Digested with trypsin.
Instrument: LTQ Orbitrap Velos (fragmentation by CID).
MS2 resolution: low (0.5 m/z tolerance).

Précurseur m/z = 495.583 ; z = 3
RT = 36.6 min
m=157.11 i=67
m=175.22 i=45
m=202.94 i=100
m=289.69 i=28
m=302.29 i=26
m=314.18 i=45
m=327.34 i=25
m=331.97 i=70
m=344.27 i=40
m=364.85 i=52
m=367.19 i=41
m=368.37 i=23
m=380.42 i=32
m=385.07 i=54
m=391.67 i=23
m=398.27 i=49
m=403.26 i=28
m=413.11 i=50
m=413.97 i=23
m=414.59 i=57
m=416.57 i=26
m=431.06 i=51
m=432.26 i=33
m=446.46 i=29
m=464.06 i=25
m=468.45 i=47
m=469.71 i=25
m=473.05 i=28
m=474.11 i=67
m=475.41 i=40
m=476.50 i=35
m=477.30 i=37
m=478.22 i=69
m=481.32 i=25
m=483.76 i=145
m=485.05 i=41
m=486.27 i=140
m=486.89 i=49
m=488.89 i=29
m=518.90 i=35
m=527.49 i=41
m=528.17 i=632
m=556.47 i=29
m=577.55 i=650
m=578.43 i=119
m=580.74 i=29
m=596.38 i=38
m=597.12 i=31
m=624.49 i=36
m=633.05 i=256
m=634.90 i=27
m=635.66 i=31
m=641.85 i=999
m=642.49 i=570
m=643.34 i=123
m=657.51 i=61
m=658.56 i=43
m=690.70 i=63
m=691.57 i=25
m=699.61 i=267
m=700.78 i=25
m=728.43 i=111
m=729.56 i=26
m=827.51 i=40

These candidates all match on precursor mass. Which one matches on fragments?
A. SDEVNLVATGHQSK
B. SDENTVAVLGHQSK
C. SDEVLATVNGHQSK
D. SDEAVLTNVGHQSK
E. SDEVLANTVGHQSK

Which one? A, SDEVNLVATGHQSK. Matched b and y ion counts: 14 for A, 9 for B, 9 for C, 8 for D and 9 for E.

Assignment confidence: confident, 99%
Peak annotations:
  202.94 b2
  331.97 b3
  413.11 b4-H2O
  431.06 b4
  528.17 y10++
  577.55 y11++
  633.05 y12-H2O++ or y12-NH3++
  641.85 y12++
  699.61 y13++
  728.43 y7
  729.56 y7 isotope